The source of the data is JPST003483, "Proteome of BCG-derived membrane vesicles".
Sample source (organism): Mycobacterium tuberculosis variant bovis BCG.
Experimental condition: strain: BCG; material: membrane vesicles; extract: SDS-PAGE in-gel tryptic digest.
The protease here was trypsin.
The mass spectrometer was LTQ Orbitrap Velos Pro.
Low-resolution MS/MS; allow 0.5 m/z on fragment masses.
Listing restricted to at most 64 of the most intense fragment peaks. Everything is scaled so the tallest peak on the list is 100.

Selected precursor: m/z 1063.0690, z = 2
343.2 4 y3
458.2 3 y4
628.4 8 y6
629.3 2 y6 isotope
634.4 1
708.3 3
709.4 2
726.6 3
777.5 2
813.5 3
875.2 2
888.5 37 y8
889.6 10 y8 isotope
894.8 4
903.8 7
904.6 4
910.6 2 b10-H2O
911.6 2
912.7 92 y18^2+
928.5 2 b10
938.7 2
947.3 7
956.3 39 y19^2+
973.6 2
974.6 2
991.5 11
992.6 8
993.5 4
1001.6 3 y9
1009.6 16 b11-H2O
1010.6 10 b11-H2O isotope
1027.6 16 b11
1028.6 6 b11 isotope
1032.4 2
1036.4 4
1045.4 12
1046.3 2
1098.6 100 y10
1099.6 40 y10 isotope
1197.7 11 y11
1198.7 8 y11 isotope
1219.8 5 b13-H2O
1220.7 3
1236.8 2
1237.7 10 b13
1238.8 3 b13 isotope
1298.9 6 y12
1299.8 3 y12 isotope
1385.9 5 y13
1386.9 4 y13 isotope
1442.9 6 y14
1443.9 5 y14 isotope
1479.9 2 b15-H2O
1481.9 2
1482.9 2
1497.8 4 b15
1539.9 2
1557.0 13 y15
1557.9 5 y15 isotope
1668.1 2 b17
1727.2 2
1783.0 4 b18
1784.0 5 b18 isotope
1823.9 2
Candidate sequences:
1) LTSPGINGSTVPLPYGLDPAR [high]
Precursor mass error: +0.9 ppm | Intensity explained: 82% | Protein: Probable arabinosyltransferase B (embB, P9WNL7) | Residues: 821-841 | Observed mass: 2124.123 Da